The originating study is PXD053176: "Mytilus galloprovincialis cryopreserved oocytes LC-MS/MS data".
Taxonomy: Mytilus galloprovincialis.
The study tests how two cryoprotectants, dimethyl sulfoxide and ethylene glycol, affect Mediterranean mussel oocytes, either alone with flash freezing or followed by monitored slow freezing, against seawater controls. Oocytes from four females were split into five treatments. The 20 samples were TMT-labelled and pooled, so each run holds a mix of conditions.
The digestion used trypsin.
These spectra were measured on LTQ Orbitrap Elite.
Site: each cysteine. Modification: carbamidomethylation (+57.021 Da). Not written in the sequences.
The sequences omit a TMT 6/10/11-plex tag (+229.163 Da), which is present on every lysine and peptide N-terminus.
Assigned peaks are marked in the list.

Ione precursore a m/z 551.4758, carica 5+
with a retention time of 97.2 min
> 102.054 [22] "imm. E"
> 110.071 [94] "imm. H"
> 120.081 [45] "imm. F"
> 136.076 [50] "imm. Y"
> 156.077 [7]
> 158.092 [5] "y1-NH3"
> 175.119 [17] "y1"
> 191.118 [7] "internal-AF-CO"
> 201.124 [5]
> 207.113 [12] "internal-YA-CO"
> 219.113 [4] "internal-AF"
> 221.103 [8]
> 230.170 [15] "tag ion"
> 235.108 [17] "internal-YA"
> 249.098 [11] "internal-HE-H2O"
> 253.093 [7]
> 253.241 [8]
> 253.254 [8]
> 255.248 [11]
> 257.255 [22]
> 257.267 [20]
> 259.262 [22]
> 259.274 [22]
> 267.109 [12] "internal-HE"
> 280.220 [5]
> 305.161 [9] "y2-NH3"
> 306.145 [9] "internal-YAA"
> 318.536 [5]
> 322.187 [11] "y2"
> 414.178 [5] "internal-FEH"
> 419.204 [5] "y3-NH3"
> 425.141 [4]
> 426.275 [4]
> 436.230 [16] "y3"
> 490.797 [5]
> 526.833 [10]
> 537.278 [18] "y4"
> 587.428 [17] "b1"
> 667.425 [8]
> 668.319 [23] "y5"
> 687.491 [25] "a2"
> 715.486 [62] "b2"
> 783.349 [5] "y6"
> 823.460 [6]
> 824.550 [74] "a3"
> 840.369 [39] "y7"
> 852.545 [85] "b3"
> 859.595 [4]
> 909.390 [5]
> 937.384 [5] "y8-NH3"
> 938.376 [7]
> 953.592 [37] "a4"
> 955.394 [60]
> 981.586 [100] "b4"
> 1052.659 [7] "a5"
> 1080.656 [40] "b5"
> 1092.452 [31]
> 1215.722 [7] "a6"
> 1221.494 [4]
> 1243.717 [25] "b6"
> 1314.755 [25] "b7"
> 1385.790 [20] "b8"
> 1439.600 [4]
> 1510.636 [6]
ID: KQHEVYAAFEHNGDMTNFR as its M+1 isotope
Confidence: very likely
Modified residues: only the fixed ones
Calculated monoisotopic mass: 2751.3593 Da
Share of listed intensity explained: 76%
Neutral mass: 2752.343 Da (M+1 peak)
Stretches of unproven order: F9-N12